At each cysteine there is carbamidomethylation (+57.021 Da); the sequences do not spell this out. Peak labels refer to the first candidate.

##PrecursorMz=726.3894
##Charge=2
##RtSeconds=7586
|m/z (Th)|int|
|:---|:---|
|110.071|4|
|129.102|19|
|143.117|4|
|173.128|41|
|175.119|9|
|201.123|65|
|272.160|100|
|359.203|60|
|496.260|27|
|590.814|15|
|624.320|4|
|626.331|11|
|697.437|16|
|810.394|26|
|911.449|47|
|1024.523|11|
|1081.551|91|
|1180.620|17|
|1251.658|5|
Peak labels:
H immonium	110.071
a2	173.128
y1	175.119
b2	201.123
b3	272.160
y3	359.203
y4	496.260
y10++	590.814
y5	624.320
y11++	626.331
y6	810.394
y7	911.449
y8	1024.523
y9	1081.551
y10	1180.620
y11	1251.658
Sequences that fit:
1. SLAVGLTWQHPSR | high
PTMs: none; Formula: C65H102N20O18; Cleavages seen: 10 of 12; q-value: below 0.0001; Protein match: Phenylalanine--tRNA ligase beta subunit (pheT, Q88K22); Species: Pseudomonas putida; Measured neutral mass: 1450.764 Da

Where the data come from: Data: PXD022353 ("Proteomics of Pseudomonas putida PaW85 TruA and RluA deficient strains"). The sample was sourced from Pseudomonas putida KT2440. Recorded for this sample: strain: PaW85 (KT2440 isogenic); material: whole cells; genotype: wild type; medium: M9 glucose + casamino acids; time: mid-log phase. The peptides come from proteins digested with trypsin. Instrument | LTQ Orbitrap XL.